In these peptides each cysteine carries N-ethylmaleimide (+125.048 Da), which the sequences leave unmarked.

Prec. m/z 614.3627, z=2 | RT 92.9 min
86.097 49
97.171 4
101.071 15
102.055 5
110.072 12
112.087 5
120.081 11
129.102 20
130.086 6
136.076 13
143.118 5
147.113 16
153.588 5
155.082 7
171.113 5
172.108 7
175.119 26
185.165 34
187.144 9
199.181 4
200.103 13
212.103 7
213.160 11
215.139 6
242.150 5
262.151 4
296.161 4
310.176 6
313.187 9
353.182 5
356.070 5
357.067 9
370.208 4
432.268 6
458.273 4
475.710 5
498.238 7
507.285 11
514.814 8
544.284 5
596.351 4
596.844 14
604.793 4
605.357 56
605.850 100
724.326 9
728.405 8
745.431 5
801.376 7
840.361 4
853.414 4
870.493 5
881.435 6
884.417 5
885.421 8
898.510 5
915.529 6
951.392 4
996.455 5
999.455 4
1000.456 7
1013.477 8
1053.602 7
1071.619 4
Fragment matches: y1 +R at 175.119, y3 +TR at 432.268, y6 +ALE at 745.431, y8 +GI at 915.529, y8^2+ at 458.273, y9^2+ +L at 514.814, b2 +QA at 200.103, b3 +L at 313.187, b4 +G at 370.208, b10 at 1053.602, y4-17 at 544.284, y6-17 at 728.405, y8-17 at 898.510, b3-17 at 296.161, b4-17 at 353.182, a1 at 101.071, a2 at 172.108, precursor-18^2+ at 605.357, precursor-17^2+ at 605.850, internal LG-28 at 143.118, internal LG at 171.113, internal ALG at 242.150, immonium L/I at 86.097, immonium E at 102.055, immonium R-17 at 112.087
Best candidate: QALGIALETRR (firm, 99%)
Mods: none; Formula: C52H94N18O16; Matched intensity: 54%; Backbone bonds with an ion: 6 of 10; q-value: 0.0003; Neutral mass: 1226.711 Da

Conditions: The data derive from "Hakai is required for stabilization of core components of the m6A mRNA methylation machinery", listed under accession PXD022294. Sample species: Drosophila melanogaster. The sample: strain: S2R+; material: cells; genotype: control knockdown (lacZ dsRNA). Cleaved with trypsin. The mass spectrometer used was Q Exactive Plus, with HCD as the fragmentation method.